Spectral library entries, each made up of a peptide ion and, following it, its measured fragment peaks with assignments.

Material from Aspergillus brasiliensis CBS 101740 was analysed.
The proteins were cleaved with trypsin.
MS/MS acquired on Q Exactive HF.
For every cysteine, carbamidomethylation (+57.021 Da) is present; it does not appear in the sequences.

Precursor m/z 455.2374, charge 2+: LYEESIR
- 70.066 <4>
- 72.081 <6>
- 82.702 <4>
- 84.081 <10>
- 86.097 <100> imm L/I
- 101.071 <4>
- 102.055 <3> imm E
- 120.080 <3>
- 129.102 <8>
- 130.086 <2>
- 136.076 <86> imm Y
- 147.113 <4>
- 158.092 <4> y1-17
- 175.119 <15> y1
- 185.165 <3>
- 187.144 <50>
- 199.181 <2>
- 201.123 <3> internal SI
- 215.139 <12>
- 249.160 <60> a2
- 265.118 <5> internal YE-28
- 271.175 <4> y2-17
- 277.155 <9> b2
- 288.204 <3> y2
- 293.111 <3> internal YE
- 328.112 <2>
- 356.143 <3>
- 358.208 <4> y3-17
- 360.914 <3>
- 375.233 <15> y3
- 378.920 <3>
- 504.278 <23> y4
- 517.261 <3>
- 581.260 <4>
- 615.305 <8> y5-18
- 616.294 <4> y5-17
- 630.344 <11>
- 633.321 <70> y5
- 694.341 <8>
- 796.380 <16> y6
Estimated probability: 99%